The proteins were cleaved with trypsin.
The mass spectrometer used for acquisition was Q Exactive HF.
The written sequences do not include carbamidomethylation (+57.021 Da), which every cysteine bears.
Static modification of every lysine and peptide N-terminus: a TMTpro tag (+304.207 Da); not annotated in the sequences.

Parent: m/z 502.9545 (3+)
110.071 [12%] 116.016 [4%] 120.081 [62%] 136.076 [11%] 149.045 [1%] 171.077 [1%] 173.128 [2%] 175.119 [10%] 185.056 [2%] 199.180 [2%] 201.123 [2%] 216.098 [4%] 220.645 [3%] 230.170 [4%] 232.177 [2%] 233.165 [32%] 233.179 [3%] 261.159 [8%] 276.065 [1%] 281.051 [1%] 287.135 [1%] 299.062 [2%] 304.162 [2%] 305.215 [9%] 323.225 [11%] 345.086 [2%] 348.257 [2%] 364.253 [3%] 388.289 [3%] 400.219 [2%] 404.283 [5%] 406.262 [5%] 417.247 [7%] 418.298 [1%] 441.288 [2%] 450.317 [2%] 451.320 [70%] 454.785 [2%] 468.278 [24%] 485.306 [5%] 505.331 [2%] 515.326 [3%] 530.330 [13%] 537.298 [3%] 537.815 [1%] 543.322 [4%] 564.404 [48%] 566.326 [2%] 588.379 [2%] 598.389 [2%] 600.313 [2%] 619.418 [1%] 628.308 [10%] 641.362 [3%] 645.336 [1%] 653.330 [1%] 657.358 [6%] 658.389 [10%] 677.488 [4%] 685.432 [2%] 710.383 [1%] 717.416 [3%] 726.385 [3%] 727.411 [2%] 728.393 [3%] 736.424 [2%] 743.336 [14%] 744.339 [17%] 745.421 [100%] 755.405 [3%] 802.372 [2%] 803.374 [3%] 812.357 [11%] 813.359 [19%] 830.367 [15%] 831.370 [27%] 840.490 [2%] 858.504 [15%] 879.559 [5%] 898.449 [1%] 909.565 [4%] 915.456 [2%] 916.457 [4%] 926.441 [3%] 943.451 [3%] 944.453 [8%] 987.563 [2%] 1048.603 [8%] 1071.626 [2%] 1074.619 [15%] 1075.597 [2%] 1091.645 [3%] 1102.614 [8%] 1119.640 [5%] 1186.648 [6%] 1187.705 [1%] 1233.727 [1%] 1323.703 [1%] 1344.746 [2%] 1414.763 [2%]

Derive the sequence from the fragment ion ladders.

The neutral mass of the precursor (m/z 502.9545, 3+) is 1505.842 Da.

Series: y; read from: C-terminus; start: water plus a proton (19.018):
y1 451.320: +432.302 = K(+304.21)
y2 564.404: +113.084 = L/I
y3 677.488: +113.084 = L/I
Remaining mass between the last y ion and MH+: 829.36 = an unassigned stretch

From the N-terminus, the b series, with one proton (1.007) as its origin:
b1 468.278: +467.271 = Y with the terminal +304.21
b2 628.308: +160.030 = C(+57.02)
b3 743.336: +115.028 = D
b4 830.367: +87.031 = S
b5 943.451: +113.084 = L/I
Step from the last b ion to MH+ less water: 545.39 = tentatively K(+304.21) + L/I, order unknown

The matched peptide is YCDSLLK, calculated mass 1505.841 Da. Telling L from I takes more than these masses.

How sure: firm, 99%
Interpreted peaks:
m/z 136.076: imm Y
m/z 305.215: intact tag
m/z 451.320: y1
m/z 468.278: b1
m/z 564.404: y2
m/z 600.313: a2
m/z 628.308: b2
m/z 677.488: y3
m/z 743.336: b3
m/z 802.372: a4
m/z 812.357: b4-H2O
m/z 830.367: b4
m/z 915.456: a5
m/z 943.451: b5